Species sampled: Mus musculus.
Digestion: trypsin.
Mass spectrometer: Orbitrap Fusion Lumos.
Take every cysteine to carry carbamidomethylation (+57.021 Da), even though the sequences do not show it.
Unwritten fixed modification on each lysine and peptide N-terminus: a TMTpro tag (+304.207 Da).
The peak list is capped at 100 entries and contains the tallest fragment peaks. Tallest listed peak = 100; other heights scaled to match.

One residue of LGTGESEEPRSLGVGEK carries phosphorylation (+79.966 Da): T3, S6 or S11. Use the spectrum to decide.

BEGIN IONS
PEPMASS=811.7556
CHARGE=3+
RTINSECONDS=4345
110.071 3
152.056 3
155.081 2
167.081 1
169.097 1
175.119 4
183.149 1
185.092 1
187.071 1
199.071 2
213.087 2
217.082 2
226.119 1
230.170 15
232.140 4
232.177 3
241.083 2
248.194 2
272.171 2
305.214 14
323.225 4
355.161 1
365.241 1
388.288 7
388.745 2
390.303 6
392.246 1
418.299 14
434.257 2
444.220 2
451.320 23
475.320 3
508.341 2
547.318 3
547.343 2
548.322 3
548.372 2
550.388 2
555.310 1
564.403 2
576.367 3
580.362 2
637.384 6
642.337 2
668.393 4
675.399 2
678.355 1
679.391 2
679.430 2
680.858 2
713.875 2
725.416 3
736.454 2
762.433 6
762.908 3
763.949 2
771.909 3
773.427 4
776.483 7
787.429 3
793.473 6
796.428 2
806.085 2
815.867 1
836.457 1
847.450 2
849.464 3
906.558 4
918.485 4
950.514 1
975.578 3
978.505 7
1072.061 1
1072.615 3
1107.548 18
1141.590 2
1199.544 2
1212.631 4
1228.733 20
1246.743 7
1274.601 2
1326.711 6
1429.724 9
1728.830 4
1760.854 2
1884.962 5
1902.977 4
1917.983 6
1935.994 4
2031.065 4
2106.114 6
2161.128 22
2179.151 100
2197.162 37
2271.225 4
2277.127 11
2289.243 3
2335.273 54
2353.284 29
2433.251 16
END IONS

Ion evidence (b7 at 978.505, b8 at 1107.548 and y9 at 1326.711) fits S11, not S6. Fits S11, not T3: b7 at 978.505, b8 at 1107.548 and y9 at 1326.711. The modification is located at S11, i.e. LGTGESEEPRS[Phospho]LGVGEK.

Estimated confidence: confident, 99%
What each peak is: tag ion 305.21; a1 390.30; b1 418.30; y1 451.32; b2 475.32; a3 548.37; b3 576.37; y2 580.36; y3 637.38; y10-H3PO4++ 679.39; b10++ 680.86; y4 736.45; b5 762.43; b12-H3PO4++ 771.91; y12-H3PO4++ 787.43; y5 793.47; precursor-NH3+++ 806.09; b6 849.46; y6 906.56; a7 950.51; y7-H3PO4 975.58; b7 978.51; b8 1107.55; y8-NH3 1212.63; y9-H3PO4 1228.73; y9 1326.71; b11-H3PO4 1429.72; b16-H3PO4 1884.96; y16-H3PO4 1917.98; precursor 2433.25